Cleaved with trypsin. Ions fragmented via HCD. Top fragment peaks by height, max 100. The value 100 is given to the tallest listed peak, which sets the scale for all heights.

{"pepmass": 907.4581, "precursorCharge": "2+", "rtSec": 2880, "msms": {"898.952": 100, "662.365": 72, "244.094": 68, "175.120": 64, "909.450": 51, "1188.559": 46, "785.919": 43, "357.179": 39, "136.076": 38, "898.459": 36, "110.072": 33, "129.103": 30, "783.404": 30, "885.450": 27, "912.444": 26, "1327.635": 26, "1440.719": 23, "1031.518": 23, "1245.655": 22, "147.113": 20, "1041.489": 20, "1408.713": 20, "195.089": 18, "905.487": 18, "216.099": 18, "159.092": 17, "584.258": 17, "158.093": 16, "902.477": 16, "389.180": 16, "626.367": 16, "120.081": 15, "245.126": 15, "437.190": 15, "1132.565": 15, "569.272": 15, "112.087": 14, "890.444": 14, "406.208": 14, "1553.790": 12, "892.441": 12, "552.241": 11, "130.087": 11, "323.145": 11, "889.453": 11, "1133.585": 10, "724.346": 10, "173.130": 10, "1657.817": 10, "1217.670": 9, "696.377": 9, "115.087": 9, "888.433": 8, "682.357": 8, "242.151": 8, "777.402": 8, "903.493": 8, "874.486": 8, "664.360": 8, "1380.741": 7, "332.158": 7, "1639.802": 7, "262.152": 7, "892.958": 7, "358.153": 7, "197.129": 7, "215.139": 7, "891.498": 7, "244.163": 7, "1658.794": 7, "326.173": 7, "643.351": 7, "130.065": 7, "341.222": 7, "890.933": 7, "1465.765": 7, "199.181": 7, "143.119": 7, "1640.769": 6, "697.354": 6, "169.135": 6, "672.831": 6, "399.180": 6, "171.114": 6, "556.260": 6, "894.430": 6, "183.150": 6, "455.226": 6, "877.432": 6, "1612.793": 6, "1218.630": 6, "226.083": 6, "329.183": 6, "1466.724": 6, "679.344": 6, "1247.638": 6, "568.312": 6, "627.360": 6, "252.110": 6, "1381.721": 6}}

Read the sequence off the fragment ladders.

For precursor m/z 907.4581 and charge 2+: neutral mass 1812.902 Da.

y ions: C-terminus first, starting mass water plus a proton (19.018):
y1 175.120: +156.102 = R
y2 262.152: +87.032 = S
y4 406.208: +144.056 = perhaps G + S (order unknown)
y5 569.272: +163.064 = Y
y6 682.357: +113.085 = L/I
y7 783.404: +101.047 = T
y8 912.444: +129.040 = E
y9 1041.489: +129.045 = E
y10 1188.559: +147.070 = F
Delta (MH+ - last y): 625.35 = a gap that this step does not resolve

Starting from a proton (1.007), the b series reads from the N-terminus:
b2 244.094: +243.087 = perhaps D + Q, or E + N, or G + W (order unknown)
b3 357.179: +113.085 = L/I
b5 626.367: +269.188 = perhaps L/I + R (order unknown)
b7 902.477: +276.110 = perhaps E + F (order unknown)
b8 1031.518: +129.041 = E
b9 1132.565: +101.047 = T
b10 1245.655: +113.090 = L/I
b11 1408.713: +163.058 = Y
b? 1639.802: +231.089 = perhaps C + K (order unknown)
From the last b ion to the whole peptide (MH+ - H2O): 156.10 = R

Result: [243.087]L[269.188]FEETLY[144.056]SR, incomplete where a mass is shown. L = Leu or Ile.

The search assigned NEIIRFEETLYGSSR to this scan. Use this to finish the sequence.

243.087 = NE (calculated 243.086)
269.188 = IR (calculated 269.185)
144.056 = GS (calculated 144.053)
Peptide mass: 1812.901 Da (calculated).

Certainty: 0.99
Peak assignments:
| m/z | ion |
|---|---|
| 112.087 | Imm-R-NH3 |
| 120.081 | Imm-F |
| 136.076 | Imm-Y |
| 158.093 | y1-NH3 |
| 175.120 | y1 |
| 197.129 | internal-TL-H2O |
| 215.139 | internal-TL |
| 216.099 | a2 |
| 226.083 | b2-H2O |
| 244.094 | b2 |
| 245.126 | y2-NH3 |
| 262.152 | y2 |
| 329.183 | a3 |
| 332.158 | y3-NH3 |
| 357.179 | b3 |
| 389.180 | y4-NH3 |
| 406.208 | y4 |
| 552.241 | y5-NH3 |
| 569.272 | y5 |
| 626.367 | b5 |
| 672.831 | y11^2 |
| 682.357 | y6 |
| 777.402 | y13-NH3^2 |
| 783.404 | y7 |
| 785.919 | y13^2 |
| 874.486 | a7 |
| 885.450 | b7-NH3 |
| 894.430 | y8-H2O |
| 898.459 | precursor-H2O^2 |
| 898.952 | precursor-NH3^2 |
| 902.477 | b7 |
| 912.444 | y8 |
| 1031.518 | b8 |
| 1041.489 | y9 |
| 1132.565 | b9 |
| 1188.559 | y10 |
| 1245.655 | b10 |
| 1327.635 | y11-NH3 |
| 1408.713 | b11 |
| 1440.719 | y12-NH3 |
| 1553.790 | y13-NH3 |
| 1639.802 | b14 |